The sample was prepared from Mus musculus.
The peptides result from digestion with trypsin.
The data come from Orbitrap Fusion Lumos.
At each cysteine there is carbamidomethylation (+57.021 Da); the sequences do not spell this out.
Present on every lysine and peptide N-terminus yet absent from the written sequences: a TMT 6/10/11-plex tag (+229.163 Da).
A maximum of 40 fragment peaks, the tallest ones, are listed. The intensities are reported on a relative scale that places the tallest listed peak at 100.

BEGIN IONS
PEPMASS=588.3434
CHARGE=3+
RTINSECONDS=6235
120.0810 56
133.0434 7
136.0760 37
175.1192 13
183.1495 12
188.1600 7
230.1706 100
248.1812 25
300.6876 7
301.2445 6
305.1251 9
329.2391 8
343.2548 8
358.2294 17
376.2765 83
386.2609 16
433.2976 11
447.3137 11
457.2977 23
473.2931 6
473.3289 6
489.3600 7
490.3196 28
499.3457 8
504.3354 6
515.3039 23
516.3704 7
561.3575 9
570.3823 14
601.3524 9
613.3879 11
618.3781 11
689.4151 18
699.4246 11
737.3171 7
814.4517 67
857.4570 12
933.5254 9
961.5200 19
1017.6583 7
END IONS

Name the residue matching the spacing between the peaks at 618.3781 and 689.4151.
Taking the difference yields 71.0370, in agreement with alanine (A), residue mass 71.0371.

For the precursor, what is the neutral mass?
It comes to 1762.008 Da, via (m/z − 1.00728) × 3.

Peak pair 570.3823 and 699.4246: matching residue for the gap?
For a gap of 129.0423, the match is glutamate (E), with residue mass 129.0426.

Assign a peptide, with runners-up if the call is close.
{"QVIEDFIAQNK": "99%"}

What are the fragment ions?
y1 376.2765; y2 490.3196; y3 618.3781; y4 689.4151; b1 358.2294; b2 457.2977; b3 570.3823; b4 699.4246; b5 814.4517; b6 961.5200; y2-17 473.2931; y3-17 601.3524; a6 933.5254; imm(F) 120.0810; intact tag 230.1706